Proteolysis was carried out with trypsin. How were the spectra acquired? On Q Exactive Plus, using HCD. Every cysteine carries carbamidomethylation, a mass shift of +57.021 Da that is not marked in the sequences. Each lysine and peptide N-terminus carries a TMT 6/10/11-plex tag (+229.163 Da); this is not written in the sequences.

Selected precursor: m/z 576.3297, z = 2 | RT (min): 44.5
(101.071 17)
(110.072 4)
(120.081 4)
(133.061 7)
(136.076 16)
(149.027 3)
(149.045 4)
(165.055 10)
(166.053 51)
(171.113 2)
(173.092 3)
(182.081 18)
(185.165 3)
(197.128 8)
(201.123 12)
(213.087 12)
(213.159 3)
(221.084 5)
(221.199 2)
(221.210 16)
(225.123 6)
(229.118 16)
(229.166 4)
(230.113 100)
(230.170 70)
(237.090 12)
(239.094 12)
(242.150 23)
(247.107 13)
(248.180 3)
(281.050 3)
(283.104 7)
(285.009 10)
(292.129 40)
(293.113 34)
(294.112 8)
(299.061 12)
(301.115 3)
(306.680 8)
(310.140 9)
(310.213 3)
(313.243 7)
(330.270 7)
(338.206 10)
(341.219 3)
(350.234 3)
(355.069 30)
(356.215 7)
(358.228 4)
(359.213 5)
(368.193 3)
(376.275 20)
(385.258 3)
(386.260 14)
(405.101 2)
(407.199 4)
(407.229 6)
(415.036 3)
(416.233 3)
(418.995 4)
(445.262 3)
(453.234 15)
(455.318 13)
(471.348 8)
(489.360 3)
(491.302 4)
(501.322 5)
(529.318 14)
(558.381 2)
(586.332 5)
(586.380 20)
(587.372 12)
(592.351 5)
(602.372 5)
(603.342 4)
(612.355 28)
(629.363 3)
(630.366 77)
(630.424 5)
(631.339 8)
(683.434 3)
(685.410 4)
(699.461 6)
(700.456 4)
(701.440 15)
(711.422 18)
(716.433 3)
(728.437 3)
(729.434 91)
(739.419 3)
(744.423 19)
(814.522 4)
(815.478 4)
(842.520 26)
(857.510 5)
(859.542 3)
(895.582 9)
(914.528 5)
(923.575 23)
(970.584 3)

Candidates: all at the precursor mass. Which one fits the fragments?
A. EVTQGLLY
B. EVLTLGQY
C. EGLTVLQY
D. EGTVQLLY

Answer: C
The number of matched b and y ions is 5 for A, 5 for B, 9 for C and 6 for D.

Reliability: very high, 99%
Peak assignments: [(101.071, "imm Q"), (136.076, "imm Y"), (182.081, "y1"), (230.170, "intact tag"), (292.129, "y2-H2O"), (293.113, "y2-NH3"), (310.140, "y2"), (341.219, "int VLQ"), (359.213, "b1"), (416.233, "b2"), (501.322, "a3"), (529.318, "b3"), (602.372, "a4"), (612.355, "b4-H2O"), (630.366, "b4"), (701.440, "a5"), (711.422, "b5-H2O"), (729.434, "b5"), (814.522, "a6"), (842.520, "b6"), (970.584, "b7")]